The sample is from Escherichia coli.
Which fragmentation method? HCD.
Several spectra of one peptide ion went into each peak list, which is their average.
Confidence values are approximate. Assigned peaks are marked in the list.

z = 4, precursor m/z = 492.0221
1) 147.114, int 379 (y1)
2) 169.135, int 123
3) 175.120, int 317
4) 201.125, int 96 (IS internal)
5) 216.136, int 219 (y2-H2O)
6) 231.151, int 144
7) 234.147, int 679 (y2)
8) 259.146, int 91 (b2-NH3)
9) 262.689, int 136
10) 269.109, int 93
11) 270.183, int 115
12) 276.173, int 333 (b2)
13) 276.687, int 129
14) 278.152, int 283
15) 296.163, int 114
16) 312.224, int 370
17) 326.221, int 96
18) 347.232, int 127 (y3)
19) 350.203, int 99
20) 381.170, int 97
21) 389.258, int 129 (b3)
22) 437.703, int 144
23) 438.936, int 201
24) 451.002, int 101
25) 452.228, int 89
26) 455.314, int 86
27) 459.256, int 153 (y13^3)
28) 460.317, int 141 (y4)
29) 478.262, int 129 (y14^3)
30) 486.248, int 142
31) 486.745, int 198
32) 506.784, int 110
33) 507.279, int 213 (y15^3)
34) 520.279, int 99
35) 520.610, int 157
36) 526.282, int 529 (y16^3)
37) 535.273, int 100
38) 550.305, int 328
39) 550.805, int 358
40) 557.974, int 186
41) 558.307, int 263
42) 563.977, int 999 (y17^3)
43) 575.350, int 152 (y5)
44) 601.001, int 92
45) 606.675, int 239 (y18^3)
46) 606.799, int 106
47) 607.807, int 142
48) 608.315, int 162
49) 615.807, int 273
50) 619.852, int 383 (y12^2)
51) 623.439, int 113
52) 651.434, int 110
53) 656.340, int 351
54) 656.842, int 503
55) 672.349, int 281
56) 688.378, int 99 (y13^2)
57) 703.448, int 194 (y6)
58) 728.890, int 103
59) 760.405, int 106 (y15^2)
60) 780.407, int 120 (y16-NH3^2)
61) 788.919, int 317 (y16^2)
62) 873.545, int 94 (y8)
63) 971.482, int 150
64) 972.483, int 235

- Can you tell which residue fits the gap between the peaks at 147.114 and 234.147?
  Delta = 87.033; match: serine (S) (residue mass 87.032).

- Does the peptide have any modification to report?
  The answer is no.

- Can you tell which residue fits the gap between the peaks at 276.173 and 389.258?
  A gap of 113.085 fits leucine or isoleucine (L/I), residue mass 113.084.

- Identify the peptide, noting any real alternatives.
  FKLGSGHGGHNGLKDIISK (0.99)

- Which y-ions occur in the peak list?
  y1, y2, y3, y4, y5, y6, y8, y12, y13, y14, y15, y16, y17 and y18.